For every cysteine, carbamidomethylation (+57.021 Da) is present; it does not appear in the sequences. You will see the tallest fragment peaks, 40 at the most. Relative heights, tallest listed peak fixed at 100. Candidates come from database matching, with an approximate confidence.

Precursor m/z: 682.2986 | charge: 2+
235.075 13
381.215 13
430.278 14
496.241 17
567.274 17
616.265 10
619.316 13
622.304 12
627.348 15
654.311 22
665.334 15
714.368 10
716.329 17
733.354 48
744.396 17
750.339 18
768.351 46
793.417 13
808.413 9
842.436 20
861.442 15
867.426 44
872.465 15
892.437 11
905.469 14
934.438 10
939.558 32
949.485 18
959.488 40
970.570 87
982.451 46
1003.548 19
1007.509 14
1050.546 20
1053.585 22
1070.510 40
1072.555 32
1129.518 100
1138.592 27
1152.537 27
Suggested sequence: SM[Oxidation]FDVNSADFSK
ID confidence: 0.99
Modified residues: oxidation on M2
Molecular formula: C58H86N14O22S
Calculated monoisotopic mass: 1362.5762 Da
Error: +4.7 ppm
Bonds covered: 8 of 11
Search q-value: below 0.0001
Protein match: Serine protease inhibitor, putative (BN1205_005670, B6KGP8)
Protein positions: 333-344
Species: Toxoplasma gondii
Precursor neutral mass: 1362.583 Da
Peak identities:
b2: 235.075
y3: 381.215
y4: 496.241
y5: 567.274
y6: 654.311
y7-H2O: 750.339
y7: 768.351
y8: 867.426
y9: 982.451
y10: 1129.518

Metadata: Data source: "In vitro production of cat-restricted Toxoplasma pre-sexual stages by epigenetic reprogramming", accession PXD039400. Organisms in this study: Homo sapiens and Toxoplasma gondii RH. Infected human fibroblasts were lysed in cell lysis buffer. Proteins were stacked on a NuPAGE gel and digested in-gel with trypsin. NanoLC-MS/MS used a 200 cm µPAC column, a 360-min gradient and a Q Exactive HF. The sample: strain: RH AP2XII-1 mAID / AP2XI-2 mAID; material: infected human foreskin fibroblast cells; genotype: AP2XII-1 and AP2XI-2 conditional double knockdown (auxin-inducible degron); treatment: indole-3-acetic acid (AP2 depletion); time: 48 h; medium: DMEM with 10% fetal bovine serum. Proteins were digested with trypsin. Source instrument: Q Exactive HF.